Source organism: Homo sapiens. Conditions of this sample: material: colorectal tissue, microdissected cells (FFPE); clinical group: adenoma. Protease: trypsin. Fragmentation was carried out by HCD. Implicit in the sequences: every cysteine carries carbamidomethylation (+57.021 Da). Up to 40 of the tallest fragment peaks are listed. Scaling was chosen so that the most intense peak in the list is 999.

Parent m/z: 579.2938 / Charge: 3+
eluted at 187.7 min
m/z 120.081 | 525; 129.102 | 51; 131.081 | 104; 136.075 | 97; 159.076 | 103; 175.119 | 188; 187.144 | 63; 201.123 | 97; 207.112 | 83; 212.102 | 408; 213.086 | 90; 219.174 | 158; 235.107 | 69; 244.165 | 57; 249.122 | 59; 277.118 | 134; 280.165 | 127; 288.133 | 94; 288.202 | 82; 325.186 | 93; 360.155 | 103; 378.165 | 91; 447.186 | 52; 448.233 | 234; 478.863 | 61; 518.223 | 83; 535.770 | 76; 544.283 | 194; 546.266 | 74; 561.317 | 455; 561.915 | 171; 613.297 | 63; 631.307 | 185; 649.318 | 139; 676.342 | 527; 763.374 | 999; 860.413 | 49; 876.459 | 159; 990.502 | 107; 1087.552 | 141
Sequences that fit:
1. ASFETLPNISDLCLR: firm, 99%
Modified residues: only the fixed ones | Monoisotopic mass: 1734.8611 Da | Precursor mass error: -0.9 ppm | Matched intensity: 84% | From protein: Mitochondrial fission regulator 1-like (MTFR1L, Q9H019) | Residues: 40-54 | Species: Homo sapiens | Precursor neutral mass: 1734.860 Da | Order not shown by the fragments: A1-S2, F3-L6
Peak assignments: 120.081 (imm(F)); 131.081 (a2); 159.076 (b2); 175.119 (y1); 201.123 (int. IS); 207.112 (int. SF-CO); 212.102 (int. PN); 235.107 (int. SF); 249.122 (int. FE-CO); 277.118 (int. FE); 288.133 (b3-H2O); 288.202 (y2); 325.186 (int. LPN); 360.155 (int. FET-H2O); 378.165 (int. FET); 448.233 (y3); 518.223 (b5-H2O); 535.770 (y9-NH3++); 544.283 (y9++); 561.317 (y4); 631.307 (b6-H2O); 649.318 (b6); 676.342 (y5); 763.374 (y6); 860.413 (b8); 876.459 (y7); 990.502 (y8); 1087.552 (y9)